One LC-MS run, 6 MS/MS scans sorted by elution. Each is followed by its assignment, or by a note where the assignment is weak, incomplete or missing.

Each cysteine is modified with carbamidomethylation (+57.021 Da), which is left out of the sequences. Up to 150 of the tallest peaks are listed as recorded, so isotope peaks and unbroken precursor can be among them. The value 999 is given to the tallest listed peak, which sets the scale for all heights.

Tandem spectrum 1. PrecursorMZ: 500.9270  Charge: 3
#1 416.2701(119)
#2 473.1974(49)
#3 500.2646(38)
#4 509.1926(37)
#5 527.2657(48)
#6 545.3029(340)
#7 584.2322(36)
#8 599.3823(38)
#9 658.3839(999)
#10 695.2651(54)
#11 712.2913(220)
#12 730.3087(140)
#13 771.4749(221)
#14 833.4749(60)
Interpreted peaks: 545.3029 y4+, 658.3839 y5+, 771.4749 y6+, 730.3087 b7+, 712.2913 b7-H2O+
Assignment: EQATDNAILEQIR
Estimated probability: 0.90
Alternatives: none found

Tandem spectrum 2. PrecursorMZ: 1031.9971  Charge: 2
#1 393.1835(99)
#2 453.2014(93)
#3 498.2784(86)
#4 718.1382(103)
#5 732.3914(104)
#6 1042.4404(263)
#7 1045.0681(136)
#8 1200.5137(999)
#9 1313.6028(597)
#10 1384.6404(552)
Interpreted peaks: 1042.4404 y8+, 1200.5137 y10+, 1313.6028 y11+, 1384.6404 y12+, 498.2784 b5-H2O+
Assignment: ILMGTYALSAGYYDAYYK
Estimated probability: 0.60
Alternatives: none found

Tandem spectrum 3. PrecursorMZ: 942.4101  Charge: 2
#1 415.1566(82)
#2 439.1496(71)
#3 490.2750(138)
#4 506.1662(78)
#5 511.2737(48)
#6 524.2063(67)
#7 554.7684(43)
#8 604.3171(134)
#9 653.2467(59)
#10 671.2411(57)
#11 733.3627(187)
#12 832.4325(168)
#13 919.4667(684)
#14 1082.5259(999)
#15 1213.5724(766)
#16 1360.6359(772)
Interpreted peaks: 490.2750 y4+, 604.3171 y5+, 733.3627 y6+, 832.4325 y7+, 919.4667 y8+, 1082.5259 y9+, 1213.5724 y10+, 1360.6359 y11+, 671.2411 b5+, 506.1662 b4-H2O+, 653.2467 b5-H2O+, 439.1496 internal CFM
Assignment: ESFCFMYSVENPAFR
Estimated probability: 0.99
Alternatives: none found

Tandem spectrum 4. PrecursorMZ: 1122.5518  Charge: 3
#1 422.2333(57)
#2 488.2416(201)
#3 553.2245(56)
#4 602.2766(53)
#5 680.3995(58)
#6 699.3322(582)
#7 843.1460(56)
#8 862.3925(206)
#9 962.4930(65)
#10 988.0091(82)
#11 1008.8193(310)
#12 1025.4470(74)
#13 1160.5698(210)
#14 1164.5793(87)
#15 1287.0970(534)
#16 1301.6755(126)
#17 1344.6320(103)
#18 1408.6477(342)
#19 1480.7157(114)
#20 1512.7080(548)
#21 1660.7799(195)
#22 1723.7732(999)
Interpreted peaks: 488.2416 y4+, 602.2766 y5+, 699.3322 y6+, 1160.5698 y10+, 1723.7732 y15+, 862.3925 y15++, 1287.0970 y23++, 1512.7080 y28++, 1008.8193 y28+++, 680.3995 b7+, 553.2245 internal PNPED
Assignment: VLEPLGAITSGSQFLEPDGM[Oxidation]FPNHIPNPEDK
Estimated probability: 0.90
Alternatives: none found

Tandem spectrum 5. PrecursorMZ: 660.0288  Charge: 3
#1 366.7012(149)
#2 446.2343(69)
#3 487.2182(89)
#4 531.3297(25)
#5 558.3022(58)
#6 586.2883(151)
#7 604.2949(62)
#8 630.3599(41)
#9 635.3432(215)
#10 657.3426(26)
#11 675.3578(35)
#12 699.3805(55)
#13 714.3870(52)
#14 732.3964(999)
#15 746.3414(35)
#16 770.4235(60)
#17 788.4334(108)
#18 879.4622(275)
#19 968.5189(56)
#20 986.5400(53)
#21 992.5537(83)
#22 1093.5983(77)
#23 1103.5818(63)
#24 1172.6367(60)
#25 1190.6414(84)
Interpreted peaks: 635.3432 y5+, 732.3964 y6+, 366.7012 y6++, 879.4622 y7+, 992.5537 y8+, 1093.5983 y9+, 1190.6414 y10+, 446.2343 b4+, 630.3599 b6+, 788.4334 b8+, 986.5400 b10+, 714.3870 y6-H2O+, 1172.6367 y10-H2O+, 699.3805 b7-H2O+, 770.4235 b8-H2O+, 968.5189 b10-H2O+, 487.2182 internal PPEY, 586.2883 internal PPEYV
Assignment: LGQFIASAPTLFPPEYVK
Estimated probability: 0.90
Alternatives: none found

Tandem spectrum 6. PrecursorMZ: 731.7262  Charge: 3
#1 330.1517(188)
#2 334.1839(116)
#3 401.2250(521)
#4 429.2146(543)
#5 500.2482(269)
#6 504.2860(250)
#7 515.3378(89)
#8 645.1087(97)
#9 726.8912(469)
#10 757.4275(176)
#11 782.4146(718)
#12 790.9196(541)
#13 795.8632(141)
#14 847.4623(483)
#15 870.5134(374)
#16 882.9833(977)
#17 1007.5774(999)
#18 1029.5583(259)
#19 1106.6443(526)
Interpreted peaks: 515.3378 y5+, 757.4275 y7+, 870.5134 y8+, 1007.5774 y9+, 504.2860 y9++, 1106.6443 y10+, 726.8912 y13++, 790.9196 y14++, 847.4623 y15++, 882.9833 y16++, 429.2146 b4+, 500.2482 b5+, 782.4146 y14-NH3++
Assignment: [Gln->pyro-Glu]-QAFVAIQSCVVHLQNVGLAR
Estimated probability: 0.90
Alternatives: none found

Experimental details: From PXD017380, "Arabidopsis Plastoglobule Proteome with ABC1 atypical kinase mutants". The material is from Arabidopsis thaliana. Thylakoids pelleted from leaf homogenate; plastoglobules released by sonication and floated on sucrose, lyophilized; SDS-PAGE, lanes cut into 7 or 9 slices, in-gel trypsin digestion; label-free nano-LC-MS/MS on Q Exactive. Protease for the digest: trypsin. The peptides were measured on Q Exactive.